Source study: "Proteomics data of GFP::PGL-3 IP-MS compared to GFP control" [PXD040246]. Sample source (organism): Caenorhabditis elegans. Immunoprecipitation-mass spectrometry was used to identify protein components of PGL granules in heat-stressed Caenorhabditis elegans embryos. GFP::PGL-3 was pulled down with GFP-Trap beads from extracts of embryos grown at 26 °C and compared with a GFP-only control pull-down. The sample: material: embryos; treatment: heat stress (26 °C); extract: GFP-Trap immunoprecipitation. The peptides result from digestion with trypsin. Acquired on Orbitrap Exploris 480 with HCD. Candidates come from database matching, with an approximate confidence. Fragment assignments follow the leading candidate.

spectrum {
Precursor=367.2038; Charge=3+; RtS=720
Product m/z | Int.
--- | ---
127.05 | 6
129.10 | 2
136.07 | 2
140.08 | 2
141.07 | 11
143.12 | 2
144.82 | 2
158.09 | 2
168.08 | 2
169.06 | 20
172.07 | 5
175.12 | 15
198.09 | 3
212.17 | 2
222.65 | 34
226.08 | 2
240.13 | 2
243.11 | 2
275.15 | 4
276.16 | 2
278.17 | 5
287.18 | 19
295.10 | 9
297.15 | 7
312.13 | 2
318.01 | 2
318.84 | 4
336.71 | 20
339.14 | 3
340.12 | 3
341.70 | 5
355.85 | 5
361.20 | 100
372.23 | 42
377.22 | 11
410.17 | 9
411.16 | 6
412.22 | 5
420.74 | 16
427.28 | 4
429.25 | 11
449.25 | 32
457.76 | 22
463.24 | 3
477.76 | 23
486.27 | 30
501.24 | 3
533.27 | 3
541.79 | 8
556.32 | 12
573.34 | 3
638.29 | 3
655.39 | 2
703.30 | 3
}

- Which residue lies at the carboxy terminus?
  Arginine (R).

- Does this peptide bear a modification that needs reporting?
  No modifications to list.

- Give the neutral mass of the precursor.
  1098.590 Da; that is (m/z − 1.00728) times 3.

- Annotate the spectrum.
  y1 175.12; y3^2+ 222.65; y4 573.34; y4^2+ 287.18; y5^2+ 336.71; y6^2+ 372.23; y7^2+ 429.25; y8^2+ 457.76; y9^2+ 486.27; b3 243.11; b9^2+ 463.24; y3-NH3 427.28; y4-NH3 556.32; y4-H2O^2+ 278.17; y5-NH3 655.39; y7-NH3^2+ 420.74; y8-NH3^2+ 449.25; y9-NH3^2+ 477.76; b2-H2O 168.08; b2-NH3 169.06; b3-NH3 226.08; b4-H2O 339.14; b4-NH3 340.12; b5-H2O 410.17; b5-NH3 411.16; b7-H2O 638.29; a2 158.09; p-H2O^3+ 361.20; internal GN 172.07

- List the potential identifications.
  QGGNAVEIRR (prob. 0.99)

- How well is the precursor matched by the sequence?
  Compared with the calculated m/z (367.2037), the error amounts to +0.2 ppm.

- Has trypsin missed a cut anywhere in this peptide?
  missed=1; after R9.